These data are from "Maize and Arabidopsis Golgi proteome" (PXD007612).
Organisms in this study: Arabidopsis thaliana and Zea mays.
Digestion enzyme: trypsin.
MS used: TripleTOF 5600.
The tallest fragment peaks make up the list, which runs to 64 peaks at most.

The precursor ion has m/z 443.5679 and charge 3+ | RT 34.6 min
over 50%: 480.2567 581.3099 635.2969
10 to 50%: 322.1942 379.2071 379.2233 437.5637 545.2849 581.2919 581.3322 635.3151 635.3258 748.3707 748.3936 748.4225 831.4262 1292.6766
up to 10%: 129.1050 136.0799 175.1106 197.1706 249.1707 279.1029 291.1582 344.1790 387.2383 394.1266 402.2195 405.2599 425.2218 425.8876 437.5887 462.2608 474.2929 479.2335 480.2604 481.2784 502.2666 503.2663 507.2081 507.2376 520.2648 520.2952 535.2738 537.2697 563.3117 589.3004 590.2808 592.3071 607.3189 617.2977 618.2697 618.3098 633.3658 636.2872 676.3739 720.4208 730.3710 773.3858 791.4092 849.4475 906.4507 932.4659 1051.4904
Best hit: KLYDDLTTGFR 0.99
Calculated monoisotopic mass: 1327.6772 Da; Share of listed intensity explained: 57%; Bonds covered: 7 of 10; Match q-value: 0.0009
Interpreted peaks: 279.1029 -> internal YD; 291.1582 -> y(5)²⁺; 322.1942 -> y(2); 379.2071 -> y(3); 387.2383 -> b(3)-H2O; 394.1266 -> internal YDD; 405.2599 -> b(3); 425.2218 -> b(7)²⁺; 437.5637 -> precursor-H2O³⁺; 462.2608 -> y(4)-H2O; 480.2567 -> y(4); 502.2666 -> b(4)-H2O; 503.2663 -> b(4)-NH3; 507.2081 -> internal LYDD; 520.2648 -> b(4); 535.2738 -> y(9)-H2O²⁺; 563.3117 -> y(5)-H2O; 581.3099 -> y(5); 592.3071 -> y(10)-NH3²⁺; 607.3189 -> a(5); 617.2977 -> b(5)-H2O; 618.2697 -> b(5)-NH3; 635.2969 -> b(5); 676.3739 -> y(6)-H2O; 730.3710 -> b(6)-H2O; 748.3936 -> b(6); 791.4092 -> y(7)-H2O; 831.4262 -> b(7)-H2O; 849.4475 -> b(7); 906.4507 -> y(8)-H2O; 932.4659 -> b(8)-H2O